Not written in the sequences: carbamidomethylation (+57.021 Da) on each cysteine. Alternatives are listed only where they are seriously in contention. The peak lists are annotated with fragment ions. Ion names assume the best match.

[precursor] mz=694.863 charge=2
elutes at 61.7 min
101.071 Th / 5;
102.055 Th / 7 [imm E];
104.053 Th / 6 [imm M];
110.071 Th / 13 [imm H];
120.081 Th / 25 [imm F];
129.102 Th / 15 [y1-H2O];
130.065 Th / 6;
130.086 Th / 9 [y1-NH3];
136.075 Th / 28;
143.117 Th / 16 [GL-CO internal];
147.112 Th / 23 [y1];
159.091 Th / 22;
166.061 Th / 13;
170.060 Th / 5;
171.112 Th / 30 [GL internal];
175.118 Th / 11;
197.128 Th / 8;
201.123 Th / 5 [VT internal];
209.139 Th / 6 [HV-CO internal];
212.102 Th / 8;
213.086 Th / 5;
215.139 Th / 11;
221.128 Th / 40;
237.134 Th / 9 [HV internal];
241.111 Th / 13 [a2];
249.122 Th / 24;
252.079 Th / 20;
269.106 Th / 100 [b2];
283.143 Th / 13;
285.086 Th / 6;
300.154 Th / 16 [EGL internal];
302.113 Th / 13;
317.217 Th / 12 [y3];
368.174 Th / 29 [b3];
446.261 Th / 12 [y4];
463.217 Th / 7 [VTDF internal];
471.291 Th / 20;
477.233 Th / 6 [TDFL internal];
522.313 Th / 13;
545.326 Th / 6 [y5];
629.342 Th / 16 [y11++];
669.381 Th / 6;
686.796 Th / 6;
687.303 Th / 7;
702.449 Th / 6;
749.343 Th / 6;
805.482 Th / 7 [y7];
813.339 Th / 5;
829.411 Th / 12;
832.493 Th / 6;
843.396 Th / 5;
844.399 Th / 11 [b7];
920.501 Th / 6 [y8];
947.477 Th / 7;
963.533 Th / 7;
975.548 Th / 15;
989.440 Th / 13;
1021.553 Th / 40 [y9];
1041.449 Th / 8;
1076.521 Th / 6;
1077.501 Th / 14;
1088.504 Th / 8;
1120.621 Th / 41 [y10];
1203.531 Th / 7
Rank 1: MHVTDFLVEGLK
Confidence: secure, 99%
Alternative assignments: -
Chemical formula: C63H101N15O18S | Monoisotopic mass: 1387.7170 Da | Share of listed intensity explained: 54% | Backbone bonds with an ion: 9 of 11

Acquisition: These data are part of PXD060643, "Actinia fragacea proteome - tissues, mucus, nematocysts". Material from Actinia fragacea was analysed. Experimental condition: material: nematocysts; extract: SDT buffer protein extract, trypsin digest. Digestion was done with trypsin. Run on Q Exactive HF.